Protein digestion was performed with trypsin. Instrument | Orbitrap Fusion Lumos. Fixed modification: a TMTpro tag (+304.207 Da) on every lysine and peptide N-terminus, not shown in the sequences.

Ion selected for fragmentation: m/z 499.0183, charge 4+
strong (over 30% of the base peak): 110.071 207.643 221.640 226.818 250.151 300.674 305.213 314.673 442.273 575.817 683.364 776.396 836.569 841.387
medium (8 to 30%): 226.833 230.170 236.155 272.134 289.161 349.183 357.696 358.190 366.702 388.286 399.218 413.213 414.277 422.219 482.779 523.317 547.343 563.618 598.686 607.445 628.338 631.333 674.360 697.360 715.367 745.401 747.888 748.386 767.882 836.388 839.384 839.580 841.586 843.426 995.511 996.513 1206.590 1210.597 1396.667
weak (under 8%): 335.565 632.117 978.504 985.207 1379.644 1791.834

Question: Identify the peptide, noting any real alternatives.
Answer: HGESQWNKENR, 99%

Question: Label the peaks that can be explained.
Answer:
110.071 → H immonium
221.640 → b1(2+)
250.151 → b2(2+)
272.134 → y2-NH3
289.161 → y2
305.213 → intact tag
314.673 → b3(2+)
349.183 → b4-H2O(2+)
358.190 → b4(2+)
413.213 → b5-H2O(2+)
414.277 → a1
422.219 → b5(2+)
442.273 → b1
482.779 → y5(2+)
575.817 → y6(2+)
628.338 → b3
631.333 → y7-NH3(2+)
674.360 → y8-H2O(2+)
683.364 → y8(2+)
697.360 → b4-H2O
715.367 → b4
747.888 → y9(2+)
748.386 → y9(2+) isotope
767.882 → y10-NH3(2+)
776.396 → y10(2+)
843.426 → b5

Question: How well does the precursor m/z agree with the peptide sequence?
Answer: The deviation from the calculated m/z of 499.0178 is +0.9 ppm.